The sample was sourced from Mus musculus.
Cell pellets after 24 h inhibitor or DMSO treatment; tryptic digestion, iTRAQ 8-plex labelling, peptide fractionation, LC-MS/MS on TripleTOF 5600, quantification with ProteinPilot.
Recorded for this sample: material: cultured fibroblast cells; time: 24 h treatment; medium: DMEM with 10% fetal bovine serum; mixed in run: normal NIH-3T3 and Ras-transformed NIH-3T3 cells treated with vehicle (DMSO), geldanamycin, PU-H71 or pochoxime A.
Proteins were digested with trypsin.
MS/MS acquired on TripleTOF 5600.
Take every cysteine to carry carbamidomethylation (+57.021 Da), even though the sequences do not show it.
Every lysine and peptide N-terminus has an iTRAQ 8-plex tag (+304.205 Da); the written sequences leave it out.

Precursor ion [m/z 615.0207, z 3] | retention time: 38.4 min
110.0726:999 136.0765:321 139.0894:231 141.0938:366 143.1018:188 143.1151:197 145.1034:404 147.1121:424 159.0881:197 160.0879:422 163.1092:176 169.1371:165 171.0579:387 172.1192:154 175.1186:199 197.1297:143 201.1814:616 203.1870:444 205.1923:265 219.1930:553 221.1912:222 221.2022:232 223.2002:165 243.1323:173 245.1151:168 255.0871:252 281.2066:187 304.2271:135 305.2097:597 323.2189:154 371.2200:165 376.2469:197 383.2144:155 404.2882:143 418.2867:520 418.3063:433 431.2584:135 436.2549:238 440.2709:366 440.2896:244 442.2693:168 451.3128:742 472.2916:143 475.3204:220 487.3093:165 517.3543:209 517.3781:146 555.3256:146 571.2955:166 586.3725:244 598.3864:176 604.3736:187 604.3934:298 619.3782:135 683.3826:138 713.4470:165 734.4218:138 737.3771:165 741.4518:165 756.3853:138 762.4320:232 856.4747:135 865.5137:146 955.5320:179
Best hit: LVSHFVEEFK (prob. 99%)
Modified residues: only the fixed ones; Chemical formula: C73[13C]14H135N19[15N]2O22; Calculated monoisotopic mass: 1842.0501 Da; Error: -5.3 ppm; Bond coverage: 8 of 9; Observed mass: 1842.040 Da; Stretches of unproven order: none
Identified fragments: {"y1": 451.31, "y2": 598.39, "y4": 856.47, "y5": 955.53, "b1": 418.29, "b2": 517.35, "b3": 604.39, "b4": 741.45, "b3-H2O": 586.37, "Imm-H": 110.07, "cleaved tag": 305.21}